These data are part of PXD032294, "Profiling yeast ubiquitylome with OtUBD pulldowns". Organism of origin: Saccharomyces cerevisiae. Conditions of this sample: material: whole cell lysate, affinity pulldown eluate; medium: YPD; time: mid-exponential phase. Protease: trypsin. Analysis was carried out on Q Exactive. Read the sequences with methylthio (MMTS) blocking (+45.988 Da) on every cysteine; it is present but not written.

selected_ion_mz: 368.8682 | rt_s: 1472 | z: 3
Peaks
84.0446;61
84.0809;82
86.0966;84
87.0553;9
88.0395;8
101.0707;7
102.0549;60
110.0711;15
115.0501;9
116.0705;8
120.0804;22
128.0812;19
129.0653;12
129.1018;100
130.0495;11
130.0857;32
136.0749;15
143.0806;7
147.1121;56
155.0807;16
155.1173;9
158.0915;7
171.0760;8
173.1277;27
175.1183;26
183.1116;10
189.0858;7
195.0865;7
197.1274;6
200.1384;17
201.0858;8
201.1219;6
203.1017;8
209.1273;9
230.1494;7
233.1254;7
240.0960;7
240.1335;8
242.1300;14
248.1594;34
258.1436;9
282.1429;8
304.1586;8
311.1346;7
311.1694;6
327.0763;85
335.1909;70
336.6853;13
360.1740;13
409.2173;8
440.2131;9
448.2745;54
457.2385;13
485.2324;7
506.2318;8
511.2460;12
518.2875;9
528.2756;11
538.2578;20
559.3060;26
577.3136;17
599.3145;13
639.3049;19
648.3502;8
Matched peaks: 147.1121: y1; 248.1594: y2; 335.1909: y3; 448.2745: y4; 577.3136: y5; 648.3502: y6; 200.1384: b2; 457.2385: b4; 528.2756: b5; 129.1018: y1-H2O; 130.0857: y1-NH3; 230.1494: y2-H2O; 116.0705: y2-NH3^2; 559.3060: y5-H2O; 183.1116: b2-NH3; 311.1694: b3-H2O; 440.2131: b4-NH3; 511.2460: b5-NH3; 639.3049: b6-H2O; 84.0446: imm. E-H2O; 84.0809: imm. K-NH3; 86.0966: imm. L/I; 101.0707: imm. Q; 102.0549: imm. E
ID: AKEQAELSTK - 99%
Elemental formula: C46H81N13O18 | Bonds covered: 7 of 9 | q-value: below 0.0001 | Protein's organism: Saccharomyces cerevisiae | Observed mass: 1103.583 Da | Stretches of unproven order: A1-K2, E3-Q4